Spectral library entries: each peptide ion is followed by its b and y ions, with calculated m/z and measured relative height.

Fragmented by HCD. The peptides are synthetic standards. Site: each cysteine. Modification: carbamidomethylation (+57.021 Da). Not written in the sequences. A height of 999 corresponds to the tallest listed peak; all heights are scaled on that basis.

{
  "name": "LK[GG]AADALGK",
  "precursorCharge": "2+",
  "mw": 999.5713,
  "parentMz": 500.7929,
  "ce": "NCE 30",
  "masses": [147.113, 204.134, 317.218, 356.229, 388.255, 427.266, 444.251, 498.303, 503.282, 574.320, 613.330, 645.357, 684.367, 797.452, 854.473, 887.495],
  "heights": [70, 270, 70, 100, 130, 50, 310, 10, 50, 160, 50, 999, 110, 60, 20, 160],
  "annotation": ["y1+", "y2+", "y3+", "b2+", "y4+", "b3+", "y8++", "b4+", "y5+", "y6+", "b5+", "y7+", "b6+", "b7+", "b8+", "y8+"]
}

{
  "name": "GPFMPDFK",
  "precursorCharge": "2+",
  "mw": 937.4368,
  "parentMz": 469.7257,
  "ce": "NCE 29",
  "masses": [147.113, 155.081, 294.181, 302.150, 409.208, 433.190, 441.215, 506.261, 637.301, 645.270, 784.370],
  "heights": [110, 599, 739, 490, 90, 40, 130, 999, 410, 10, 480],
  "annotation": ["y1+", "b2+", "y2+", "b3+", "y3+", "b4+", "y7++", "y4+", "y5+", "b6+", "y6+"]
}

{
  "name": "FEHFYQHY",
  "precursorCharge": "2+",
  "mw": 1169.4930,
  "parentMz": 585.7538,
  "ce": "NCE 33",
  "masses": [182.081, 277.118, 319.140, 414.177, 426.687, 447.199, 447.698, 495.217, 512.220, 561.246, 610.262, 724.309, 757.330, 852.367, 894.389, 989.426, 1023.432],
  "heights": [180, 100, 999, 749, 10, 130, 999, 110, 110, 220, 280, 160, 420, 230, 180, 20, 20],
  "annotation": ["y1+", "b2+", "y2+", "b3+", "b6++", "y3+", "y6++", "b7++", "y7++", "b4+", "y4+", "b5+", "y5+", "b6+", "y6+", "b7+", "y7+"]
}

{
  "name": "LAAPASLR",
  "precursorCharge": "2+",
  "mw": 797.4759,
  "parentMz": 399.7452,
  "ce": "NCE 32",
  "masses": [175.119, 185.128, 256.166, 272.166, 288.203, 307.685, 375.235, 446.272, 543.325, 614.362, 685.399],
  "heights": [270, 729, 50, 519, 30, 20, 170, 380, 999, 500, 400],
  "annotation": ["y1+", "b2+", "b3+", "y5++", "y2+", "y6++", "y3+", "y4+", "y5+", "y6+", "y7+"]
}

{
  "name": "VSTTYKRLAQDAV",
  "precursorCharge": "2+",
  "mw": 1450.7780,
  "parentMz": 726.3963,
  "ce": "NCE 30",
  "masses": [187.108, 189.123, 389.203, 475.277, 503.246, 532.298, 552.266, 574.825, 582.822, 616.330, 632.338, 633.346, 676.862, 680.361, 772.431, 836.462, 900.526, 949.547, 1063.589, 1164.637, 1263.669, 1265.685, 1352.717],
  "heights": [230, 130, 40, 30, 20, 30, 40, 90, 210, 50, 999, 330, 500, 50, 200, 170, 250, 120, 220, 160, 180, 120, 50],
  "annotation": ["b2+", "y2+", "b4+", "b8++", "y5+", "y9++", "b5+", "b10++", "y10++", "y6+", "b11++", "y11++", "y12++", "b6+", "y7+", "b7+", "y8+", "b8+", "y9+", "y10+", "b11+", "y11+", "y12+"]
}